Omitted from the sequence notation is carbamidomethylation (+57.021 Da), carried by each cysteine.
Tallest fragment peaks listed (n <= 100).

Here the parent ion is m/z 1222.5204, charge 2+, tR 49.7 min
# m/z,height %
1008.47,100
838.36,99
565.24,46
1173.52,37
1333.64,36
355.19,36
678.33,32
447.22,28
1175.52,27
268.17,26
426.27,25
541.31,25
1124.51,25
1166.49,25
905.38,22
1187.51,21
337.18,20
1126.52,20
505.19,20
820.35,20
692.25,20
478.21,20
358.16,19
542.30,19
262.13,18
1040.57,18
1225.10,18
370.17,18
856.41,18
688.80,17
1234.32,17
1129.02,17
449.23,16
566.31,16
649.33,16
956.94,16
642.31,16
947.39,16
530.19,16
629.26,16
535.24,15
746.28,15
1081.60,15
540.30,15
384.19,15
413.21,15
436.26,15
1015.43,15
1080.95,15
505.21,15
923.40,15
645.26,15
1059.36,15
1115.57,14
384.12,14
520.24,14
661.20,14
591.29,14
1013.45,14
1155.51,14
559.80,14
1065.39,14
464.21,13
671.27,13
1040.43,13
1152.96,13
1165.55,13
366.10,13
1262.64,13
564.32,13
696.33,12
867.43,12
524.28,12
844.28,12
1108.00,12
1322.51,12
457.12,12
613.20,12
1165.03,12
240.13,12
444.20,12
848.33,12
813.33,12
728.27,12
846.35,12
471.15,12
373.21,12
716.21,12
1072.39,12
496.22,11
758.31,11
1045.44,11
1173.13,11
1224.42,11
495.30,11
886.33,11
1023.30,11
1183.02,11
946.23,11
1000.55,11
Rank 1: APVSVSCGGES[Phospho]PLDGICLSESDK 0.75; APVSVS[Phospho]CGGESPLDGICLSESDK 0.10
Localization is not certain.
Fragment assignments, taking the likeliest candidate: 478.21 (y4+), 565.24 (y5+), 678.33 (y6+), 838.36 (y7+), 1008.47 (y9+), 1333.64 (y12+), 1045.44 (y19++), 268.17 (b3+), 355.19 (b4+), 541.31 (b6+), 820.35 (y7-H2O+), 337.18 (b4-H2O+), 436.26 (b5-H2O+), 1013.45 (b11-H3PO4+), 1173.52 (precursor-H3PO4++), 373.21 (int. VSVS)

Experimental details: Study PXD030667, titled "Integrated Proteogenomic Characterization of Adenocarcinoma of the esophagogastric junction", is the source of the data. organism=Homo sapiens. For digestion, trypsin was used. What were the spectra measured on? autoflex.